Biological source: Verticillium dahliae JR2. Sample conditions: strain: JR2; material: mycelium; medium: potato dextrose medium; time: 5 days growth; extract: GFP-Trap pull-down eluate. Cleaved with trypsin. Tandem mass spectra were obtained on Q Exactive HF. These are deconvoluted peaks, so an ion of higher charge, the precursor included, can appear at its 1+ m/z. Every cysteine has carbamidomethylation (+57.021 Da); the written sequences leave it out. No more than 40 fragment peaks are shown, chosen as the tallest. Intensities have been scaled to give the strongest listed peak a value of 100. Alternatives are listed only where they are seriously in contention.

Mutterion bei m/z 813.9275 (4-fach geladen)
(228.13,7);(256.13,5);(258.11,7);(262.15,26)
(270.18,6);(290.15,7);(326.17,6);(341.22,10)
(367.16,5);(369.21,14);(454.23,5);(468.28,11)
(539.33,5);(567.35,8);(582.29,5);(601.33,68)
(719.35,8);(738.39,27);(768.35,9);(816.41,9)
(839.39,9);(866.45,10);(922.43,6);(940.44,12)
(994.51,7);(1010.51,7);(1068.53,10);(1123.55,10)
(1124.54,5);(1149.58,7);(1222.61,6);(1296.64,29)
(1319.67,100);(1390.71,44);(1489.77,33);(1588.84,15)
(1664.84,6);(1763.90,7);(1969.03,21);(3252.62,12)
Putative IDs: {"TLVDSHDATKVEPTGLVVAPVEQQHPLESR": "near certain"}
Formula: C141H230N40O48 | Precursor mass error: +0.7 ppm | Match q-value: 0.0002 | Measured neutral mass: 3251.681 Da
Annotation: int PTG = 256.13, int EQ = 258.11, y2 = 262.15, int GLV = 270.18, int VEP = 326.17, int PTGL = 369.21, int PVEQ = 454.23, int PTGLV = 468.28, int PTGLVV = 567.35, int PVEQQ = 582.29, y5 = 601.33, int PVEQQH = 719.35, y6 = 738.39, b7 = 768.35, b8 = 839.39, y7 = 866.45, b9-H2O = 922.43, b9 = 940.44, y8 = 994.51, b10 = 1068.53, y9 = 1123.55, b11-H2O = 1149.58, y10 = 1222.61, b12 = 1296.64, y11 = 1319.67, y12 = 1390.71, y13 = 1489.77, y14 = 1588.84, b16 = 1664.84, b17 = 1763.90